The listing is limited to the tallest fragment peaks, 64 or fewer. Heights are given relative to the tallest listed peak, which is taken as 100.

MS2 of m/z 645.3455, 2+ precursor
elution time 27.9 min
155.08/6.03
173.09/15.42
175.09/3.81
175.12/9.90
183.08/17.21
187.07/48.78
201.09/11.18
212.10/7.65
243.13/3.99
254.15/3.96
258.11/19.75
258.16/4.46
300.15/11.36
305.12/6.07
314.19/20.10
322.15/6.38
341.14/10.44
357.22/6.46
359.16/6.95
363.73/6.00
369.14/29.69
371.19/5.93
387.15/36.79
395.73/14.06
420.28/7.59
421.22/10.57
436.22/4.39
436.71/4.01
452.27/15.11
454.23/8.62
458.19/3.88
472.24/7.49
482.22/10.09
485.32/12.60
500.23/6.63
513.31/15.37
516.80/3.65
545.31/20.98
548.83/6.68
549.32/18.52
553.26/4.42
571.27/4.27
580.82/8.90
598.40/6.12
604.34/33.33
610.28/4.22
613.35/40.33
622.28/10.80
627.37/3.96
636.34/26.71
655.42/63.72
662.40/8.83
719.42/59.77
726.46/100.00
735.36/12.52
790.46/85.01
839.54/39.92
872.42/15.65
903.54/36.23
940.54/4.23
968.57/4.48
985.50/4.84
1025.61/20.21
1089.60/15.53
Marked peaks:
- y1 +R, 175.12
- y2 +M[+15.9949], 322.15
- y3 +V, 421.22
- y4 +K, 549.32
- y5 +L, 662.40
- y6 +G, 719.42
- y7 +A, 790.46
- y7^2, 395.73
- y8 +I, 903.54
- y8^2, 452.27
- y9^2 +E, 516.80
- y10 +G, 1089.60
- y10^2, 545.31
- y11^2 +A, 580.82
- b2 +EA, 201.09
- b3 +G, 258.11
- b4 +E, 387.15
- b5 +I, 500.23
- b6 +A, 571.27
- y2-CH4SO, 258.16
- y2-NH3, 305.12
- y3-CH4SO, 357.22
- y4-CH4SO, 485.32
- y5-CH4SO, 598.40
- y6-CH4SO, 655.42
- y7-CH4SO, 726.46
- y7-CH4SO^2, 363.73
- y8-CH4SO, 839.54
- y8-CH4SO^2, 420.28
- y10-CH4SO, 1025.61
- y10-CH4SO^2, 513.31
- y11-CH4SO^2, 548.83
- b2-H2O, 183.08
- b4-H2O, 369.14
- b5-H2O, 482.22
- b6-H2O, 553.26
- b7-H2O, 610.28
- a2, 173.09
- a4, 359.16
- a5, 472.24
- prec-CH4SO^2, 613.35
- prec-H2O^2, 636.34
- int GE, 187.07
- int EI, 243.13
- int GEI, 300.15
- int AGEI, 371.19
Assignment: EAGEIAGLKVM[+15.9949]R 0.99
PTMs: oxidation on M11
Chemical formula: C54H96N16O18S
Calculated mass: 1288.6809 Da
Bond coverage: 11 of 11
Source protein: Chaperone protein DnaK (dnaK, A5FGL1)
Observed mass: 1288.676 Da
Residues the ladder does not order: none

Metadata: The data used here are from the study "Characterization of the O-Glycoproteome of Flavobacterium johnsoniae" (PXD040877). Taxon: Flavobacterium johnsoniae UW101. Protein digestion was performed with trypsin. Instrument: Orbitrap Fusion Lumos.